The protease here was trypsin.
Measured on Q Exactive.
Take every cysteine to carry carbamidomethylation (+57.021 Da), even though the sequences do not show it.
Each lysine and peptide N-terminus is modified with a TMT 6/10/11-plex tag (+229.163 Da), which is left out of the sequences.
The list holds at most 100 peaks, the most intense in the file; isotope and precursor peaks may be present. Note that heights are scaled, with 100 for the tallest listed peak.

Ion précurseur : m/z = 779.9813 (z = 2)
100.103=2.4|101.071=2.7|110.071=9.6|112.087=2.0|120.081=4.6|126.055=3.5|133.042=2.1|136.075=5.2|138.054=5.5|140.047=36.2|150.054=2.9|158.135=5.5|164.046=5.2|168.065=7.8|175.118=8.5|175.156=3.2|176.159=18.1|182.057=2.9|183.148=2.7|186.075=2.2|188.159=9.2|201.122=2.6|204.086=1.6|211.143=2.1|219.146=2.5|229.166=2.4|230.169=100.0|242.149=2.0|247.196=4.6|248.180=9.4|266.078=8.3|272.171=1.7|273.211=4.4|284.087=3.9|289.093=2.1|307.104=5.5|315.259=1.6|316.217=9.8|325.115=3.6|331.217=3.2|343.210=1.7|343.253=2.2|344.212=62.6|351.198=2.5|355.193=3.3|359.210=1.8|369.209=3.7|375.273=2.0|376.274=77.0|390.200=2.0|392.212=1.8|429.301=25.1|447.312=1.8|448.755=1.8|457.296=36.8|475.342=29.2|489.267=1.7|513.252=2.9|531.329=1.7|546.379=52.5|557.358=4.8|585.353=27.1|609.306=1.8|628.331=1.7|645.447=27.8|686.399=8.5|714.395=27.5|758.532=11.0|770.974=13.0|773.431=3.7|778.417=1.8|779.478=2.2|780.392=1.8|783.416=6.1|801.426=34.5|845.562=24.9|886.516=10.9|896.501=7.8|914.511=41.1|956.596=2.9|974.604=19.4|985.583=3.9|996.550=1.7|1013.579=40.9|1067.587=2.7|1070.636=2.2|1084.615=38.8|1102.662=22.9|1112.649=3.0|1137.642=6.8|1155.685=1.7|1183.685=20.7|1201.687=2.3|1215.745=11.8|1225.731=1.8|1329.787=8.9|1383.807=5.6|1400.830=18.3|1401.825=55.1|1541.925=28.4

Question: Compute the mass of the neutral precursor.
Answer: Take the m/z, subtract 1.00728, multiply what remains by 2, and you get 1557.948 Da.

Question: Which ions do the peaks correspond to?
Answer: imm. Q = 101.071 | SL internal = 201.122 | cleaved tag = 230.169 | IQ internal = 242.149 | a1 = 316.217 | b1 = 344.212 | y1 = 376.274 | a2 = 429.301 | b2 = 457.296 | y2 = 475.342 | y3 = 546.379 | a3 = 557.358 | b3 = 585.353 | y4 = 645.447 | a4 = 686.399 | b4 = 714.395 | y5 = 758.532 | parent-H2O++ = 770.974 | a5 = 773.431 | b5-H2O = 783.416 | b5 = 801.426 | y6 = 845.562 | a6 = 886.516 | b6-H2O = 896.501 | b6 = 914.511 | y7-H2O = 956.596 | y7 = 974.604 | a7 = 985.583 | b7-NH3 = 996.550 | b7 = 1013.579 | b8-NH3 = 1067.587 | b8 = 1084.615 | y8 = 1102.662 | a9 = 1155.685 | b9 = 1183.685 | y9 = 1215.745

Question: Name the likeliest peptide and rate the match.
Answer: NIQESLVAVK
Certainty: confident

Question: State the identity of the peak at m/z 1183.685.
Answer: The ion observed at m/z 1183.685 is b9. It represents the first 9 residues (NIQESLVAV), charge 1+.

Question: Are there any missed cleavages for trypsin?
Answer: Missed cleavages: none.